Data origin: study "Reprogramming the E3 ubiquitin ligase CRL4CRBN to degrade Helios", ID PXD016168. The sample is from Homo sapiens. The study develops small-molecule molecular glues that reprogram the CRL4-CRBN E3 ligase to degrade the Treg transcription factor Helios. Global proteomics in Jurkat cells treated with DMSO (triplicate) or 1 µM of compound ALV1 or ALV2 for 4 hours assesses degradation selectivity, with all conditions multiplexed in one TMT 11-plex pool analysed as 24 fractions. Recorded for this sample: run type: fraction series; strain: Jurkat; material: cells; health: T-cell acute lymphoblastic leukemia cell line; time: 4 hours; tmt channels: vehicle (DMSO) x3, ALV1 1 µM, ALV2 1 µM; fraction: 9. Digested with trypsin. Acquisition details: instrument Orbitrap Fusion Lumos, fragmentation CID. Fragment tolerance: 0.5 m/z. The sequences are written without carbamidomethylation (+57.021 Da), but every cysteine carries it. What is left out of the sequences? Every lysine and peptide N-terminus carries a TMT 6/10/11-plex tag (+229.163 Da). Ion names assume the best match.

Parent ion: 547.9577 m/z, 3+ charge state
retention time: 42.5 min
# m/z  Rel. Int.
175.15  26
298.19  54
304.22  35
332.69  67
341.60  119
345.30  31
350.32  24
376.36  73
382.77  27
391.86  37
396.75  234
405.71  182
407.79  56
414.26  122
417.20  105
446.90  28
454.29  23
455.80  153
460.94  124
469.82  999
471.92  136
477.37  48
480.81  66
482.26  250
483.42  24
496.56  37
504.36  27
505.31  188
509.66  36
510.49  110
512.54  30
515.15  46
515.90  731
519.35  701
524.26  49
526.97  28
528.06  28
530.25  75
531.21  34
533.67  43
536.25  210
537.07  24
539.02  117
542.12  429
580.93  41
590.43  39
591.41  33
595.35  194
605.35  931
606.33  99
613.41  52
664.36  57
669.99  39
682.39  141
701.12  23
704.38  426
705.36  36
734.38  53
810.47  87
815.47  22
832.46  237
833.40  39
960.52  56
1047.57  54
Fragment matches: y1 +R at 175.15, y2 +E at 304.22, y5 +GML at 605.35, y6 +V at 704.38, y7 +Q at 832.46, y8 +Q at 960.52, y8²⁺ at 480.81, y9 +S at 1047.57, y9²⁺ at 524.26, y10²⁺ +L at 580.93, b1 +D at 345.30, b2 +H at 482.26, b3 +L at 595.35, b3²⁺ at 298.19, b4 +S at 682.39, b4²⁺ at 341.60, b5 +Q at 810.47, b5²⁺ at 405.71, b6²⁺ +Q at 469.82, b7²⁺ +V at 519.35, b9²⁺ +GM at 613.41, b10²⁺ +L at 669.99, b11²⁺ +E at 734.38, y4-H2O at 530.25, y7-NH3 at 815.47, y8-H2O²⁺ at 471.92, b4-H2O at 664.36, b5-H2O²⁺ at 396.75, b6-H2O²⁺ at 460.94, b7-H2O²⁺ at 510.49, b8-H2O²⁺ at 539.02, a2 at 454.29, y3 or y7²⁺ at 417.20, p-H2O³⁺ at 542.12, b2 isotope at 483.42, y4-H2O isotope at 531.21, y5 isotope at 606.33, y6 isotope at 705.36, y7 isotope at 833.40
Hits:
1. DHLSQQVGMLER [almost certain]
Modifications: only the fixed ones
Theoretical neutral mass: 1640.8507 Da
Precursor error: +0.3 ppm
Bonds covered: 10 of 11
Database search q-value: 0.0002
Source protein: FYVE and coiled-coil domain-containing protein 1 (FYCO1, Q9BQS8)
Precursor neutral mass: 1640.851 Da
Order taken from the database: G8-M9